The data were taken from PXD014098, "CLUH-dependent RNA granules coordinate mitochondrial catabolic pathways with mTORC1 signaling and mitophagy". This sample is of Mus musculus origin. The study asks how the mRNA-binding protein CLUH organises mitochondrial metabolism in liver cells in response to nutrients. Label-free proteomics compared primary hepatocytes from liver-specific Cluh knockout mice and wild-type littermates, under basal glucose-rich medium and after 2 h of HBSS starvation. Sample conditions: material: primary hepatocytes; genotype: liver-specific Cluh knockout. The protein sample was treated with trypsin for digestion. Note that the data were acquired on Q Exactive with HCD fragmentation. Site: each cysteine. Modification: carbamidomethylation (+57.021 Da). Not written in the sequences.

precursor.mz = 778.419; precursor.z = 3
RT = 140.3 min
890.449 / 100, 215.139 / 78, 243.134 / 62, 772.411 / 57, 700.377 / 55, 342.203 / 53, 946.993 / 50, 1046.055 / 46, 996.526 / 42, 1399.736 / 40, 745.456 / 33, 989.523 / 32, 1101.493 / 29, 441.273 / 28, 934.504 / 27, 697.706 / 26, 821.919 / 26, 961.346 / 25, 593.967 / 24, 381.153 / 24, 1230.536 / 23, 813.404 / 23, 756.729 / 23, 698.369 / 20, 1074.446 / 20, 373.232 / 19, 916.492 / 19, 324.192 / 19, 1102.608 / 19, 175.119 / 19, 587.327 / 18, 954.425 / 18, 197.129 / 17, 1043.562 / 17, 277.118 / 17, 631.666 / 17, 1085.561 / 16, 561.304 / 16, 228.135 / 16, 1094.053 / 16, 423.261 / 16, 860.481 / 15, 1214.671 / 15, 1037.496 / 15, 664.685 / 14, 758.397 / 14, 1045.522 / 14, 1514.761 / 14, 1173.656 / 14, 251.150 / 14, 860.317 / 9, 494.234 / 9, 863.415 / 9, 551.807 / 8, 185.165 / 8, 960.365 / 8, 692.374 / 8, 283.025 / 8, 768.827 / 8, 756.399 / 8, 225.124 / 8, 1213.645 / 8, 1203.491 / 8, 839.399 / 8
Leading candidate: EIVVIHQDPEALEDIRSLEK
Est. probability: 99%
Other possibilities: nothing close
PTMs: none; Elemental formula: C102H169N27O35; Explained intensity: 70%; Cleavages seen: 13 of 19; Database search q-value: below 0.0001; Stretches of unproven order: E1-I2, P9-E10, I15-E19
Assignments: a2 at 215.139 | b2-H2O at 225.124 | b2 at 243.134 | IH internal at 251.150 | b3-H2O at 324.192 | b3 at 342.203 | y6 2+ at 373.232 | HQD internal at 381.153 | b4-H2O at 423.261 | b4 at 441.273 | IHQD internal at 494.234 | y9 2+ at 551.807 | y10 2+ at 587.327 | y17 3+ at 664.685 | y18 3+ at 697.706 | y12 2+ at 700.377 | y6 at 745.456 | precursor-H2O 3+ at 772.411 | y14-NH3 2+ at 813.404 | y14 2+ at 821.919 | y7 at 860.481 | y15 2+ at 890.449 | b8-H2O at 916.492 | b8 at 934.504 | y16 2+ at 946.993 | y8 at 989.523 | y17 2+ at 996.526 | y18 2+ at 1046.055 | b19-NH3 2+ at 1085.561 | b19 2+ at 1094.053 | y9 at 1102.608 | y10 at 1173.656 | y12 at 1399.736 | y13 at 1514.761
Probable second peptide in the scan: VDIEFDYDGPLM(+15.99)K (2+), giving y5 at 561.304 | y7 at 839.399 | y8 at 954.425 | y9 at 1101.493 | y10 at 1230.536